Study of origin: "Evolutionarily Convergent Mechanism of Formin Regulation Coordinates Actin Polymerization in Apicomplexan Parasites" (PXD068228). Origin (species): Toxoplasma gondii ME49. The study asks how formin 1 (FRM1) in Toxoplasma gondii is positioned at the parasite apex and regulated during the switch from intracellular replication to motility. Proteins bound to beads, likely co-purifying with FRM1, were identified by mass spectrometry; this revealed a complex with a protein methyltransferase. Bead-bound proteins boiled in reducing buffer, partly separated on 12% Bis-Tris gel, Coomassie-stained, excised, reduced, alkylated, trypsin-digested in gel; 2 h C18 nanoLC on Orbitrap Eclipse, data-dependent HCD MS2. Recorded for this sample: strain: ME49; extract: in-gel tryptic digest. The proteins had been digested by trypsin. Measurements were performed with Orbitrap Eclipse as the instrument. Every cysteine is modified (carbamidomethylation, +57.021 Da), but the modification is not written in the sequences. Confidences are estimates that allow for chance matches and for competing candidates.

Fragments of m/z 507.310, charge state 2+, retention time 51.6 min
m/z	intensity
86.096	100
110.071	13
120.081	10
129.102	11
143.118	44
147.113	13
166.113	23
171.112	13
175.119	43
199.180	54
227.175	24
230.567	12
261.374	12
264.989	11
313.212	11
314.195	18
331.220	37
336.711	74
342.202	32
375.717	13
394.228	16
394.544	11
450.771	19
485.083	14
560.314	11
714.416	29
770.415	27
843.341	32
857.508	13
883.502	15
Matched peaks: imm L/I = 86.096, y5 2+ = 336.711, a2 = 199.180, y1 = 175.119, y2 = 331.220, b3 = 342.202, y6-NH3 = 770.415, b2 = 227.175, y7 2+ = 450.771, y2-NH3 = 314.195, y6 2+ = 394.228, y7-NH3 = 883.502, y2-H2O = 313.212
Plausible peptides:
  LLDLIDRR (99%)
Elemental formula: C44H80N14O13
Calculated monoisotopic mass: 1012.6029 Da
Explained intensity: 62%
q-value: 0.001
Protein match: DEAD/DEAH box helicase domain-containing protein (TGME49_294350, A0A125YTI6)
Organism: Toxoplasma gondii
Precursor neutral mass: 1012.605 Da